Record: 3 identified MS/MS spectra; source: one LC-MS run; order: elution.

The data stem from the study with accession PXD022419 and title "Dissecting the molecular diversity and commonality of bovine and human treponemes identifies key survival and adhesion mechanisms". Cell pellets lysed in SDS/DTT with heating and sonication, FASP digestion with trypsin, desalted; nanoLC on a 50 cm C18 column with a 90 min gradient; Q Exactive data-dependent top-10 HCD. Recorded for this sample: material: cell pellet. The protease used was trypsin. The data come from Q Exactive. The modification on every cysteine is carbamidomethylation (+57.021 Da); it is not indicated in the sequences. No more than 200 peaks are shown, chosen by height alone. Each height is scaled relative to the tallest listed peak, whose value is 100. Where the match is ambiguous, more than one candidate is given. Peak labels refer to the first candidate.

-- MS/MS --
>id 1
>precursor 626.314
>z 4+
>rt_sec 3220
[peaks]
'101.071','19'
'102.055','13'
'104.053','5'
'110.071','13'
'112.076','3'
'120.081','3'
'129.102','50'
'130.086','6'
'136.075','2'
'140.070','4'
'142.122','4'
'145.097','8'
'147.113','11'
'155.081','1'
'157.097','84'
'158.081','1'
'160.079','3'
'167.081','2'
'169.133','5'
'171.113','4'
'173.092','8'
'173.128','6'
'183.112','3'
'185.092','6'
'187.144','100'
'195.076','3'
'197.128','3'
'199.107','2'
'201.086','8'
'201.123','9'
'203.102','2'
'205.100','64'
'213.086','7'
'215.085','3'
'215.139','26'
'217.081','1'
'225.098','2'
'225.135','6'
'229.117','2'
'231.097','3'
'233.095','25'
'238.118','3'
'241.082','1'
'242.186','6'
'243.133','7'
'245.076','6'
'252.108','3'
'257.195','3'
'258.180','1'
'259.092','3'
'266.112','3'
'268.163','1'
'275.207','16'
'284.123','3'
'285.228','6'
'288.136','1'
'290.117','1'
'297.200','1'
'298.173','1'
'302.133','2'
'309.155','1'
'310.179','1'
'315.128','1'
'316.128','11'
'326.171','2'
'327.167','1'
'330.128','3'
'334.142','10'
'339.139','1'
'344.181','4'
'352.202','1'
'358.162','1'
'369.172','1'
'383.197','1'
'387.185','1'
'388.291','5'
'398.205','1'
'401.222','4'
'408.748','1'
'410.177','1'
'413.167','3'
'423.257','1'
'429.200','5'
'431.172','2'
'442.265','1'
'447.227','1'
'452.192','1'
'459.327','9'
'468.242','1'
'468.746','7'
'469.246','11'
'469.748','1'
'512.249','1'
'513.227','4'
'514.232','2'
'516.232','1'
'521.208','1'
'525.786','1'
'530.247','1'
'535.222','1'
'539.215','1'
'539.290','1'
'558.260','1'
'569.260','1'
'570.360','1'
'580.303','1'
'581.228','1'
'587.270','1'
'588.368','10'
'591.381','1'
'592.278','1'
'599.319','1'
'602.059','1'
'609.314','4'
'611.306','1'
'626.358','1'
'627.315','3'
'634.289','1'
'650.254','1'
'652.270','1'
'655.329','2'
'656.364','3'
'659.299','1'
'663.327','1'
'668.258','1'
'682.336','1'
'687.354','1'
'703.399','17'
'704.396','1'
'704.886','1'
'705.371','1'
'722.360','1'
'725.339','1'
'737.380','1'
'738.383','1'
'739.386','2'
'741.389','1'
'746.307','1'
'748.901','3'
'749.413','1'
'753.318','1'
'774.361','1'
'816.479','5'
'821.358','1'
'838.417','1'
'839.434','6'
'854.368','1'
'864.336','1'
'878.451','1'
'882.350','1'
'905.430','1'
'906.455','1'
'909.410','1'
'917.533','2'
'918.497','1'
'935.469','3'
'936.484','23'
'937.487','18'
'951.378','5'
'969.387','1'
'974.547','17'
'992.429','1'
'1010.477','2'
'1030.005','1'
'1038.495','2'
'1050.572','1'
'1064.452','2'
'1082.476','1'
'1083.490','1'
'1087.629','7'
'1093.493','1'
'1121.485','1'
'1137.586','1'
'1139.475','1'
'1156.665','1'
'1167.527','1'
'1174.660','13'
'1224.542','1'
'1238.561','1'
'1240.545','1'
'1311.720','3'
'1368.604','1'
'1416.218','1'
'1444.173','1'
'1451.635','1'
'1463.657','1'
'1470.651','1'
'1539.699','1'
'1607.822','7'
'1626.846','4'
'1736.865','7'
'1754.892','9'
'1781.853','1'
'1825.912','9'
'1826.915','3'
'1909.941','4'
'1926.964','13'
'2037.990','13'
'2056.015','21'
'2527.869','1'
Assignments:
205.100	a2
129.102	y1-H2O
233.095	b2
2056.015	y19
974.547	y9
703.399	y6
275.207	y2
1174.660	y11
1926.964	y18
102.055	immonium E
110.071	immonium H
2037.990	y19-H2O
147.113	y1
316.128	b3-H2O
588.368	y5
334.142	b3
1825.912	y17
459.327	y4
1754.892	y16
1736.865	y16-H2O
1087.629	y10
1607.822	y15-H2O
130.086	y1-NH3
104.053	immonium M
388.291	y3
816.479	y7
344.181	internal-TIE
609.314	y17³⁺
1909.941	y18-NH3
215.085	b2-H2O
257.195	y2-H2O
748.901	y14²⁺
1311.720	y12
656.364	y12²⁺
330.128	internal-AEE
284.123	internal-ETA-H2O
1826.915	y17 iso1
302.133	internal-ETA
326.171	internal-TIE-H2O
431.172	internal-ETAE
917.533	y8
570.360	y5-H2O
442.265	internal-EALK
1156.665	y11-H2O
1781.853	b17-H2O
408.748	y7²⁺
659.299	b6-H2O
315.128	internal-EAN
352.202	y6²⁺
447.227	b4
410.177	internal-ANHS
387.185	internal-GTID
558.260	b5-H2O
258.180	y2-NH3
358.162	internal-IDE
704.396	y6 iso1
339.139	internal-NHS
Sequence: TMTIETAEEANHSIGTIDEALKK
Confidence: 99%

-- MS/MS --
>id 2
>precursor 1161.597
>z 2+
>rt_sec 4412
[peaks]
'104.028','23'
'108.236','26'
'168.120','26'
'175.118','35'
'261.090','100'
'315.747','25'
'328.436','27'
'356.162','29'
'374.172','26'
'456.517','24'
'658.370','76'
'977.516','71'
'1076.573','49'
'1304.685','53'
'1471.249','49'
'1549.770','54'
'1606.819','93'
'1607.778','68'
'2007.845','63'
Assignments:
261.090	b2
1606.819	y16
658.370	y6
977.516	y9
1549.770	y15
1304.685	y12
1076.573	y10
175.118	y1
356.162	b3-H2O
374.172	b3
Sequence: EMLATAVGSGTVEVFATPAMIAR
Confidence: 90%

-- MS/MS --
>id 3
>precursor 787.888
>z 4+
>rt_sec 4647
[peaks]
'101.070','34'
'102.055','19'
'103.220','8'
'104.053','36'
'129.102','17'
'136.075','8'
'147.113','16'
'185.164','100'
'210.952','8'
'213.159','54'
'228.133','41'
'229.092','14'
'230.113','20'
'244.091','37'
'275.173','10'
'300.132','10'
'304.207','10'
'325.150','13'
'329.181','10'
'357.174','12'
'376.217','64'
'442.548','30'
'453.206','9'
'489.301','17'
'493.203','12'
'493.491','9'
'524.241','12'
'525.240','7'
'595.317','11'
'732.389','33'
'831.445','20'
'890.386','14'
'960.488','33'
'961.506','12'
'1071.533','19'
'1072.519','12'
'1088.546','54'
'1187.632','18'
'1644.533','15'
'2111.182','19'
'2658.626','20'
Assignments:
185.164	a2
376.217	y3
213.159	b2
1088.546	y9
228.133	internal-VQ
244.091	internal-NE
104.053	immonium M
101.070	immonium Q
960.488	y8
732.389	y6
230.113	internal-TQ
831.445	y7
102.055	immonium E
1071.533	y9-NH3
1187.632	y10
129.102	y1-H2O
489.301	y4
147.113	y1
890.386	b8
229.092	internal-NN
357.174	internal-VQE
300.132	internal-NNA
275.173	y2
329.181	internal-TGAV
Sequence: VITDSMNEMATGAVQINNAVQEVNEITQK selected as M+1
Confidence: 90%